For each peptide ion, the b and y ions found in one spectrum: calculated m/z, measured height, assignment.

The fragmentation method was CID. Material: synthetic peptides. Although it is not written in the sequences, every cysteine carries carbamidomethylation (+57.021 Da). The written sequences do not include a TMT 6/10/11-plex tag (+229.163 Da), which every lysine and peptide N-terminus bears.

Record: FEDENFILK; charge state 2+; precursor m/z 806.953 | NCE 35
376.276  36 "y(1)"
377.239  16 "b(1)"
489.360  35 "y(2)"
506.281  24 "b(2)"
602.444  18 "y(3)"
621.308  100 "b(3)"
749.512  18 "y(4)"
750.351  29 "b(4)"
863.555  23 "y(5)"
864.394  27 "b(5)"
992.598  68 "y(6)"
1011.462  31 "b(6)"
1107.625  23 "y(7)"
1124.546  33 "b(7)"
1236.667  17 "y(8)"
1237.630  36 "b(8)"

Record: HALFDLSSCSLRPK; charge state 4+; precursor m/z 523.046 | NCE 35
219.637  2 "b(2)++"
248.176  3 "y(4)+++"
276.179  13 "b(3)++"
277.187  3 "y(5)+++"
315.218  3 "y(3)++"
330.530  2 "y(6)+++"
349.713  16 "b(4)++"
359.541  2 "y(7)+++"
367.229  6 "b(1)"
371.760  2 "y(4)++"
376.276  8 "y(1)"
388.552  4 "y(8)+++"
407.226  74 "b(5)++"
415.276  7 "y(5)++"
426.246  11 "y(9)+++"
438.266  19 "b(2)"
463.768  29 "b(6)++"
464.589  20 "y(10)+++"
473.328  8 "y(2)"
495.292  23 "y(6)++"
507.285  20 "b(7)++"
538.808  58 "y(7)++"
550.801  1 "b(8)++"
551.350  37 "b(3)"
571.970  2 "b(13)+++"
574.985  2 "y(13)+++"
582.324  100 "y(8)++"
629.430  3 "y(3)"
630.816  6 "b(9)++"
638.866  51 "y(9)++"
674.332  2 "b(10)++"
696.379  68 "y(10)++"
698.419  7 "b(4)"
730.874  1 "b(11)++"
769.914  48 "y(11)++"
813.446  12 "b(5)"
926.530  1 "b(6)"

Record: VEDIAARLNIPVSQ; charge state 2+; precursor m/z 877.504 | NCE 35
329.239  10 "b(1)"
430.230  36 "y(4)"
458.281  18 "b(2)"
492.787  4 "b(7)++"
543.314  4 "y(5)"
549.329  1 "b(8)++"
573.308  100 "b(3)"
606.351  41 "b(9)++"
648.867  35 "y(12)++"
662.893  35 "b(10)++"
686.392  17 "b(4)"
711.419  37 "b(11)++"
757.429  16 "b(5)"
760.954  72 "b(12)++"
770.441  3 "y(7)"
804.470  72 "b(13)++"
828.466  11 "b(6)"
926.542  8 "y(8)"
984.568  9 "b(7)"
997.579  14 "y(9)"
1068.616  23 "y(10)"
1097.652  5 "b(8)"
1181.700  92 "y(11)"
1211.695  18 "b(9)"
1296.727  46 "y(12)"
1324.779  79 "b(10)"
1425.770  19 "y(13)"
1520.900  6 "b(12)"
1607.932  2 "b(13)"